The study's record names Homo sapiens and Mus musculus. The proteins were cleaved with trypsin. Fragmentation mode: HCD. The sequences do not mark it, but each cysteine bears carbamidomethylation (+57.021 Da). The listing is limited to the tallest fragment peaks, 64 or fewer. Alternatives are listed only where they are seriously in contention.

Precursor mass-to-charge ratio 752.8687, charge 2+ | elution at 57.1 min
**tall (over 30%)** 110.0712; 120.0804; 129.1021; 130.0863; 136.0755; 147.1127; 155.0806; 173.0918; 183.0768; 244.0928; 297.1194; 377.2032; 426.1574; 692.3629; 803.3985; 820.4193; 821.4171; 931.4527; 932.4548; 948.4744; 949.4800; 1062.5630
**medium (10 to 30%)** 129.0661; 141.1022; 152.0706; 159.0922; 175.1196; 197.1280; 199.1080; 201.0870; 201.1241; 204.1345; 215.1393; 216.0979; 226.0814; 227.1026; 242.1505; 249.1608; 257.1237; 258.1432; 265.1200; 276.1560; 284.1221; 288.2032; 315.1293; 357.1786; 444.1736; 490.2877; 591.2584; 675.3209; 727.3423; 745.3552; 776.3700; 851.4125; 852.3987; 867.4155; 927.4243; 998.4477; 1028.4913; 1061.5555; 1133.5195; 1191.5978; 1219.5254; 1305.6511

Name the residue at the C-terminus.
That is lysine (K).

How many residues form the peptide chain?
Peptide length = 12 residues.

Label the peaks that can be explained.
y1 147.1127; y2 276.1560; y3 377.2032; y4 490.2877; y5 692.3629; y6 820.4193; y7 948.4744; y8 1061.5555; b2 201.0870; b3 315.1293; b4 444.1736; y1-H2O 129.1021; y1-NH3 130.0863; y2-H2O 258.1432; y6-NH3 803.3985; y7-NH3 931.4527; b2-H2O 183.0768; b3-H2O 297.1194; b4-H2O 426.1574; a2 173.0918; int(NEL) 357.1786; imm(W) 159.0922; y7-NH3+i 932.4548

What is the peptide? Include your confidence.
EANELQQW[Oxidation]ITEK 0.90

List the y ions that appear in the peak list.
y1, y2, y3, y4, y5, y6, y7 and y8.

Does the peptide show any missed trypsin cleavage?
Count: 0.

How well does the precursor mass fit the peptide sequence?
The theoretical m/z is 752.8675, which gives an error of +1.5 ppm.